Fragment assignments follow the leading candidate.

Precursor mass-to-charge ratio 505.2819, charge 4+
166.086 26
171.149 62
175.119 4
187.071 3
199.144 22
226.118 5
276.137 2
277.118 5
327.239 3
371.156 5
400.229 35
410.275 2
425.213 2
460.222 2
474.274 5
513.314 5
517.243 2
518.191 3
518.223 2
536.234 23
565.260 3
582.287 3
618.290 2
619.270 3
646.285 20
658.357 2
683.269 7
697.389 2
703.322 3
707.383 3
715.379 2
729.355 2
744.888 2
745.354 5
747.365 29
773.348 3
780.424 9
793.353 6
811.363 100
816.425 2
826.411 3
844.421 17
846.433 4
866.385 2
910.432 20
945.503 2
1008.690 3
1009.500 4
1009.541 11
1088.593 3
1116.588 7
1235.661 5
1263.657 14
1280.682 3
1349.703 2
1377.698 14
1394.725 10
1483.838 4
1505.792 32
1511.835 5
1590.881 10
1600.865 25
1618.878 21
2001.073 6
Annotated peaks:
y1: 175.119
y3: 400.229
y4: 513.314
b12-NH3++: 744.888
a9: 1088.593
b9: 1116.588
a10: 1235.661
b10: 1263.657
a11: 1349.703
b11: 1377.698
b12: 1505.792
a13: 1590.881
b13-H2O: 1600.865
b13: 1618.878
Ranking:
- LERQFRSQAFNKLPQR, 90%
Chemical formula: C89H144N30O24; Calculated monoisotopic mass: 2017.0970 Da; Error: +0.8 ppm; Intensity explained: 27%; Cleavages seen: 6 of 15; From protein: UbiA prenyltransferase domain-containing protein 1 (UBIAD1, Q9Y5Z9); Neutral mass: 2017.098 Da
Probably mixed in: VVKM[Oxidation]PSGEF (2+, m/z 505.25): y1 166.086, b2 199.144, b3 327.239, b4 474.274, y5 536.234, b6 658.357, y6 683.269, b7 715.379, y7 811.363, b8 844.421, y8 910.432

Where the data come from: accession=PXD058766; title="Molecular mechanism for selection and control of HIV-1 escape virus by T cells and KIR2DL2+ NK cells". Species listed for the study: Homo sapiens and Human immunodeficiency virus 1. Conditions of this sample: strain: CD4.221-C*12:02; material: B lymphoblastoid cells; treatment: HIV-1 NL4-3 infection; genotype: virus wild type; time: 3 days post infection; extract: HLA class I peptides (W6/32 immunoprecipitation); fraction: odd fraction pool. Digestion protocol: none (no protease). Source instrument: Q Exactive HF.